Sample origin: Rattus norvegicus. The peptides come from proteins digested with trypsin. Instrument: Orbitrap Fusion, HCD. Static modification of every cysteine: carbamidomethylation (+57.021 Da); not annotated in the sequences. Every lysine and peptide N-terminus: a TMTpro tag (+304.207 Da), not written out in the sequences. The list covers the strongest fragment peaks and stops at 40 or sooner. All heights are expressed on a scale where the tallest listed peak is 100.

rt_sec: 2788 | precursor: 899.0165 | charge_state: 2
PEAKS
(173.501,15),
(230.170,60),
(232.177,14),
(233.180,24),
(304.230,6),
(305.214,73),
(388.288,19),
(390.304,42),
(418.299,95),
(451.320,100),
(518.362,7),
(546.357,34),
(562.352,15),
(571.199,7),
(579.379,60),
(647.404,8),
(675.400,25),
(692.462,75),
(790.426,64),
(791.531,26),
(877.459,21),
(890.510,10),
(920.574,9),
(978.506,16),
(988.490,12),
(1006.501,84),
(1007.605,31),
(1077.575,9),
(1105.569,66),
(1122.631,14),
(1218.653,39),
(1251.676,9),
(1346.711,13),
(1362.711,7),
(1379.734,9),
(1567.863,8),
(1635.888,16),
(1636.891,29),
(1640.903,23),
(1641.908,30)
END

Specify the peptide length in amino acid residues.
Peptide length = 10 residues.

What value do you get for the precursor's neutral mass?
First m/z − 1.00728, then × 2: 1796.018 Da.

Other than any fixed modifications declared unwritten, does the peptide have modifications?
No, there is none to report.

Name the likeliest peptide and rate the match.
* LQEDSEVLQK (0.99)

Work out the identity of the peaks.
305.214 = cleaved tag, 390.304 = a1, 418.299 = b1, 451.320 = y1, 518.362 = a2, 546.357 = b2, 562.352 = y2-NH3, 579.379 = y2, 647.404 = a3, 675.400 = b3, 692.462 = y3, 790.426 = b4, 791.531 = y4, 877.459 = b5, 890.510 = precursor-NH3²⁺, 920.574 = y5, 978.506 = a6, 988.490 = b6-H2O, 1006.501 = b6, 1007.605 = y6, 1077.575 = a7, 1105.569 = b7, 1122.631 = y7, 1218.653 = b8, 1251.676 = y8, 1346.711 = b9, 1362.711 = y9-NH3, 1379.734 = y9

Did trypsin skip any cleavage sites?
The peptide contains none.

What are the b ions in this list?
b1, b2, b3, b4, b5, b6, b7, b8 and b9.

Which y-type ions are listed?
y1, y2, y3, y4, y5, y6, y7, y8 and y9.

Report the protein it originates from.
Queuine tRNA-ribosyltransferase accessory subunit 2 (Qtrt2, A0A1W2Q6P4), residues 178 to 187; number of other genes with the same peptide: 1.